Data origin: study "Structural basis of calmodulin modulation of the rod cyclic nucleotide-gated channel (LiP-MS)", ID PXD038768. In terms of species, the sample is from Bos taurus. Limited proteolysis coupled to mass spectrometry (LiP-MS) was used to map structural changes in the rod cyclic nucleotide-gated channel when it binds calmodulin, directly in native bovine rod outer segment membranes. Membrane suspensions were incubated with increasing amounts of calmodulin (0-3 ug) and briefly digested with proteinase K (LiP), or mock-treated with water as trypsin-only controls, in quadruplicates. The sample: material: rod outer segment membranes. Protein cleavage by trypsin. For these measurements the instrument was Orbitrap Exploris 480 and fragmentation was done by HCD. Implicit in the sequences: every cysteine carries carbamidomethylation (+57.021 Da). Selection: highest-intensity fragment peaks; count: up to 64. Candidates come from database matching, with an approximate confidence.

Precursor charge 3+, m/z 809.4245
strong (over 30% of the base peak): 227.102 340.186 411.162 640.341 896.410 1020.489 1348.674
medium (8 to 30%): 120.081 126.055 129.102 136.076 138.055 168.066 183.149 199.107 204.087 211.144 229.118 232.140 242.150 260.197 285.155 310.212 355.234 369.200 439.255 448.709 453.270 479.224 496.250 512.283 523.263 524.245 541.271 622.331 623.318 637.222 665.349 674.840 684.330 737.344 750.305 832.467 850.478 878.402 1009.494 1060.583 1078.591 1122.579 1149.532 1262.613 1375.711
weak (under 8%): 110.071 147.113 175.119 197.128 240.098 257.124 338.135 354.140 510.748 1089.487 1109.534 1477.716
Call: QQNGIVPIVEPEILPDGDHDLK, firm
Modifications: none
Molecular formula: C107H172N28O36
Matched intensity: 71%
Cleavages seen: 13 of 21
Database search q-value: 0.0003
Observed mass: 2425.252 Da
Order not fixed by the main ion series: N3-I5, P7-I8, P11-E12, P15-D16, G17-D18, H19-D20
Annotated peaks:
896.410 y8
1348.674 y12
227.102 int(EP)
640.341 b6
411.162 b4-NH3
340.186 int(PEI)
1009.494 y9
183.149 int(PI-CO)
439.255 int(PIVE)
211.144 int(PI)
622.331 b6-H2O
310.212 int(IVP)
684.330 y6
623.318 b6-NH3
524.245 b5-NH3
850.478 b8
512.283 y4
496.250 y9-H2O++
637.222 int(PDGDHD)
1122.579 y10
448.709 y8++
199.107 int(EP-CO)
832.467 b8-H2O
878.402 y8-H2O
541.271 b5
674.840 y12++
129.102 y1-H2O
453.270 int(PEIL)
260.197 y2
1060.583 b10-H2O
229.118 int(VE)
523.263 b5-H2O
285.155 int(NGI)
665.349 int(PIVEPE)
1078.591 b10
147.113 y1
1477.716 y13
110.071 imm(H)
240.098 b2-NH3
354.140 b3-NH3
197.128 int(VP)
257.124 b2